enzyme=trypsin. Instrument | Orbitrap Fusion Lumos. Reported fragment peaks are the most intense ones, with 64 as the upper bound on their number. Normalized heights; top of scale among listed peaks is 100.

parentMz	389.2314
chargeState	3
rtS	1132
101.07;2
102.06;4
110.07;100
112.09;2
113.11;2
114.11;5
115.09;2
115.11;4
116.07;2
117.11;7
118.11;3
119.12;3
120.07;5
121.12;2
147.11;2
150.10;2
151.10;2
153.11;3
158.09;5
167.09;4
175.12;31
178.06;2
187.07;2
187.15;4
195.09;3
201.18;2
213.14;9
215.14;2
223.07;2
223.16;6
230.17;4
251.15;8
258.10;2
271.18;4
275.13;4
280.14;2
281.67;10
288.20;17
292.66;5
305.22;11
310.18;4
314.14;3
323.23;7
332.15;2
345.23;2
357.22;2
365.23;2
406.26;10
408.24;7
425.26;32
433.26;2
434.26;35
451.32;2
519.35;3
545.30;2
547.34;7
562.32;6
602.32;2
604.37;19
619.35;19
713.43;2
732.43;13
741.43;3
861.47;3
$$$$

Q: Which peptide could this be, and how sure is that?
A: [TMTpro]-EIGHHLR
Confidence in the match: very high

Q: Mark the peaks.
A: 175.12 is y1 | 288.20 is y2 | 425.26 is y3 | 213.14 is y3++ | 562.32 is y4 | 281.67 is y4++ | 619.35 is y5 | 310.18 is y5++ | 732.43 is y6 | 434.26 is b1 | 547.34 is b2 | 604.37 is b3 | 741.43 is b4 | 158.09 is y1-NH3 | 271.18 is y2-NH3 | 408.24 is y3-NH3 | 545.30 is y4-NH3 | 602.32 is y5-NH3 | 406.26 is a1 | 519.35 is a2 | 713.43 is a4 | 167.09 is int. GH-CO | 195.09 is int. GH | 223.16 is int. HL-CO | 251.15 is int. HL | 275.13 is int. HH | 332.15 is int. GHH | 102.06 is E immonium | 110.07 is H immonium | 112.09 is R-NH3 immonium | 305.22 is intact tag

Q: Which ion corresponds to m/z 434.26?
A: The ion b1 accounts for m/z 434.26: the first residue (E), charge 1+.

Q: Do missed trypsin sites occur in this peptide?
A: No missed cleavages.

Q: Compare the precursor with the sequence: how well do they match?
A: The calculated m/z is 389.2302, so the error is +3.0 ppm.